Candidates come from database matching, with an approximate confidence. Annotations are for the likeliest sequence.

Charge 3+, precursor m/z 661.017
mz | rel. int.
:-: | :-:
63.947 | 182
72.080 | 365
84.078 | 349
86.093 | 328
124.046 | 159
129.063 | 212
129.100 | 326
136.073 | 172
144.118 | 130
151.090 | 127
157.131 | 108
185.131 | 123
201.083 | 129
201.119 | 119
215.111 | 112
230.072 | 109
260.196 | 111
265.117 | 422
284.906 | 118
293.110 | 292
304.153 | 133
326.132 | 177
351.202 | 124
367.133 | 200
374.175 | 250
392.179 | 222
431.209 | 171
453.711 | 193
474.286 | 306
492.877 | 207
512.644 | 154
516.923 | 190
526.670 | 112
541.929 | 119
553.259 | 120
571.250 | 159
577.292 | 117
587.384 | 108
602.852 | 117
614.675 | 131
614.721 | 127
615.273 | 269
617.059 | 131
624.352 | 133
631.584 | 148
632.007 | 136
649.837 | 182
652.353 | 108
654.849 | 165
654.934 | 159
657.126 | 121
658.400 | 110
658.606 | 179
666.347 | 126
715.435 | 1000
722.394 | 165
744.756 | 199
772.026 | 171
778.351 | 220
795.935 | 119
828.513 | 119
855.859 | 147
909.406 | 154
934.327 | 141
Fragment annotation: nothing assigned
Putative peptide: unidentified
Measured neutral mass: 1980.029 Da

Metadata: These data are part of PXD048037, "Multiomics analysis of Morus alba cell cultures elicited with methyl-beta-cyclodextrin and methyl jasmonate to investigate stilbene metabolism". This sample is of Morus alba origin. Sample details: material: suspension culture cells; extract: total protein, phenol extraction, tryptic digest. The sample was digested using trypsin. Instrument used: 6550 iFunnel Q-TOF LC/MS. Fragmentation used: CID.